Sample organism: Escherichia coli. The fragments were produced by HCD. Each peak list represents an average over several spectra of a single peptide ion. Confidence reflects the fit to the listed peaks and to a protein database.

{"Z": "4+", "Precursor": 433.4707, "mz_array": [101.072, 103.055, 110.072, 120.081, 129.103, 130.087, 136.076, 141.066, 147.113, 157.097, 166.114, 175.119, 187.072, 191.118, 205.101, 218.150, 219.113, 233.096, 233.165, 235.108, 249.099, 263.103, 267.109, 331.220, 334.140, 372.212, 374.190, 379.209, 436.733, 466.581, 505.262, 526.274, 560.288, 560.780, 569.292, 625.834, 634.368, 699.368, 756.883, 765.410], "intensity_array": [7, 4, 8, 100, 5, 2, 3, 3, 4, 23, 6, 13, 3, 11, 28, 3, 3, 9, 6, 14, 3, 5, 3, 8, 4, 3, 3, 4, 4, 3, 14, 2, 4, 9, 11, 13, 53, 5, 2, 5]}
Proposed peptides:
  FADFLQHESLPDRR, probability 99%
PTMs: none; Chemical formula: C77H115N23O23; Intensity explained: 63%; Backbone bonds with an ion: 9 of 13; Order taken from the database: F1-A2, S9-D12
Fragment ions: 101.072: immonium Q, 110.072: immonium H, 120.081: immonium F, 166.114: y2++, 175.119: y1, 187.072: AD internal, 191.118: a2, 219.113: b2, 235.108: DF-CO internal, 249.099: HE-H2O internal, 263.103: DF internal, 267.109: HE internal, 331.220: y2, 334.140: b3, 372.212: y6++, 379.209: LQH internal, 436.733: y7++, 466.581: y11+++, 505.262: y8++, 526.274: y4-NH3, 560.288: y9-H2O++, 560.780: y9-NH3++, 569.292: y9++, 625.834: y10++, 699.368: y11++, 756.883: y12++